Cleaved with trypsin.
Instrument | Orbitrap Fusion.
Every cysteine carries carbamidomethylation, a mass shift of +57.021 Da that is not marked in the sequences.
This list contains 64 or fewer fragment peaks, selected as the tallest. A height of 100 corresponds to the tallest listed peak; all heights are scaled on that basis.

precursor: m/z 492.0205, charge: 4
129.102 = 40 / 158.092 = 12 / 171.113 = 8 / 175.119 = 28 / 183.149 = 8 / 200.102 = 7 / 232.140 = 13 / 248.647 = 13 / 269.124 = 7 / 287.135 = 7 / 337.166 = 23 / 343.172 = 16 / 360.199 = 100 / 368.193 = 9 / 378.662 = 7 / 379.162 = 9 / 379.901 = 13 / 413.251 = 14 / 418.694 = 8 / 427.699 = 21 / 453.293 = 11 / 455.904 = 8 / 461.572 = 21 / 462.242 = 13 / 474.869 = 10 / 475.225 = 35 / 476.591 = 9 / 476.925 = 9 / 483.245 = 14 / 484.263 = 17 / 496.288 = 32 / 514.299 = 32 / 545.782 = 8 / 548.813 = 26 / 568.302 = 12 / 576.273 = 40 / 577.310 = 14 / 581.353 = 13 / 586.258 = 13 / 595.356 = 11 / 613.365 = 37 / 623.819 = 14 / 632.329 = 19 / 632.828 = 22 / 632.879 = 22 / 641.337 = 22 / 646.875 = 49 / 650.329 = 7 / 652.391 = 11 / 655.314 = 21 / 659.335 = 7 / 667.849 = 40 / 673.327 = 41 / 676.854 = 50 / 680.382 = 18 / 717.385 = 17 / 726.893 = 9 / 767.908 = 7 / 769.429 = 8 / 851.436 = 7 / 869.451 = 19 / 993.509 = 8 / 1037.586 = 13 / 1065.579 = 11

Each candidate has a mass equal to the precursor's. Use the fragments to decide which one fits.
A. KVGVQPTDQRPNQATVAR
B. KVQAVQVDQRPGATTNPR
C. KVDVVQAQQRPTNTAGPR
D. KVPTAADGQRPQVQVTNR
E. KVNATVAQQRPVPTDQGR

E (KVNATVAQQRPVPTDQGR). In terms of matched b and y ions, the counts are 2 for A, 3 for B, 2 for C, 2 for D and 16 for E.

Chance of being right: 99%
What each peak is: y1+ 175.119 | y2+ 232.140 | y3+ 360.199 | y4+ 475.225 | y5+ 576.273 | y6+ 673.327 | y6++ 337.166 | y8+ 869.451 | y10++ 577.310 | y11++ 641.337 | y12++ 676.854 | b4+ 413.251 | b5+ 514.299 | b6+ 613.365 | b10++ 548.813 | b12++ 646.875 | y1-NH3+ 158.092 | y3-NH3+ 343.172 | y6-H2O+ 655.314 | y8-H2O+ 851.436 | y10-H2O++ 568.302 | y11-H2O++ 632.329 | y11-NH3++ 632.828 | y12-H2O++ 667.849 | y13-H2O++ 717.385 | y14-H2O++ 767.908 | b5-H2O+ 496.288 | b5-H2O++ 248.647 | b6-H2O+ 595.356 | int. VA 171.113 | int. AQ 200.102 | int. NAT-H2O 269.124 | int. NAT 287.135 | int. AQQR 484.263